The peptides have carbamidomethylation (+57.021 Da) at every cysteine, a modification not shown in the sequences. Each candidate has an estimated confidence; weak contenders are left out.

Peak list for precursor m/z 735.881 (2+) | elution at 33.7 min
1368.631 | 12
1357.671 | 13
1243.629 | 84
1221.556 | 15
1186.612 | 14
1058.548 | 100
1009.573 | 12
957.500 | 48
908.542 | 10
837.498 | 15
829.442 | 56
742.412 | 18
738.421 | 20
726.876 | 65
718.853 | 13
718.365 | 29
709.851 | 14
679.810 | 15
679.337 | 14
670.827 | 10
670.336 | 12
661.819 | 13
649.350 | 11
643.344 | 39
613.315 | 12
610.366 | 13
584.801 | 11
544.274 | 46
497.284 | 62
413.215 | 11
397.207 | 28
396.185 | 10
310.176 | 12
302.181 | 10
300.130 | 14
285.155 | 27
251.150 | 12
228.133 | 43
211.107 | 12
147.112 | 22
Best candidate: INGQTQSVVFSYK [very strong]
Molecular formula: C66H103N17O21
Calculated monoisotopic mass: 1469.7514 Da
Matched intensity: 72%
Neutral mass: 1469.747 Da
Peak annotations: 147.11 (y1); 211.11 (b2-17); 228.13 (b2); 285.16 (b3); 300.13 (int(NGQ)); 310.18 (y2); 396.19 (b4-17); 397.21 (y3); 413.22 (b4); 544.27 (y4); 584.80 (y10-18^2); 613.32 (y11-18^2); 643.34 (y5); 670.34 (y12-18^2); 670.83 (y12-17^2); 679.34 (y12^2); 726.88 (precursor-18^2); 742.41 (y6); 829.44 (y7); 957.50 (y8); 1058.55 (y9); 1186.61 (y10); 1243.63 (y11); 1357.67 (y12)
Likely interfering peptide: FADQTAVQLPPQR (2+, m/z 735.88): 497.28 (y4); 610.37 (y5); 738.42 (y6); 1009.57 (y9)

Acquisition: Recorded for this sample: run type: standard. Ions fragmented via HCD. The peptides are synthetic standards.